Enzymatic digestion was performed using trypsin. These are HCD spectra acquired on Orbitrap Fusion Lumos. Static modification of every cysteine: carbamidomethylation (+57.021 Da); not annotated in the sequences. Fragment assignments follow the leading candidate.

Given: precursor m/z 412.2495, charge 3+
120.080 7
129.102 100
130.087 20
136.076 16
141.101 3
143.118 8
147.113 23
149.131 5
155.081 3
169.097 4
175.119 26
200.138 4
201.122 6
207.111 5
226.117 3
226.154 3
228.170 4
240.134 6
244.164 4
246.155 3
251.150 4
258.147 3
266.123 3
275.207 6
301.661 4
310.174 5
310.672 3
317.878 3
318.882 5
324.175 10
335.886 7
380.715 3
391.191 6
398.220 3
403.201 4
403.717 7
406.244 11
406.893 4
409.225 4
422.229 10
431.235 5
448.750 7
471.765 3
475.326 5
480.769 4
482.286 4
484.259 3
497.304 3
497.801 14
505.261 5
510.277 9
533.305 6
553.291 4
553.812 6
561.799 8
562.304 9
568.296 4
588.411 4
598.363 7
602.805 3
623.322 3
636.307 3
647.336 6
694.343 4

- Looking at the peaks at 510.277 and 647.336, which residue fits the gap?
  The residue mass of histidine (H) is 137.059, which matches the gap of 137.059.

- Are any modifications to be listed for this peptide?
  Modifications to report: none.

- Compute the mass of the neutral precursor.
  It is 1233.727 Da, since (m/z − 1.00728) × 3 gives that value.

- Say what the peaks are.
  * 129.102 = y1-H2O
* 130.087 = y1-NH3
* 147.113 = y1
* 226.117 = internal PGA
* 266.123 = internal GAH
* 275.207 = y2
* 324.175 = b6^2
* 380.715 = b7^2
* 406.244 = p-H2O^3
* 422.229 = b8-H2O^2
* 431.235 = b8^2
* 471.765 = b9-H2O^2
* 475.326 = y4
* 480.769 = b9^2
* 482.286 = a5
* 510.277 = b5
* 588.411 = y5
* 647.336 = b6

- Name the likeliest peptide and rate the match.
  1) QRPGAHLTVKK (prob. 98%)

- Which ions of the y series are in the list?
  y1, y2, y4 and y5.

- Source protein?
  Heterogeneous nuclear ribonucleoprotein A1 (HNRNPA1, P09651), residues 96 to 106; number of other genes with the same peptide: 1.

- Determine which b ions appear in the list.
  b5, b6, b7, b8 and b9.

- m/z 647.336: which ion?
  The peak at m/z 647.336 belongs to b6, i.e. the first 6 residues (QRPGAH), charge 1+.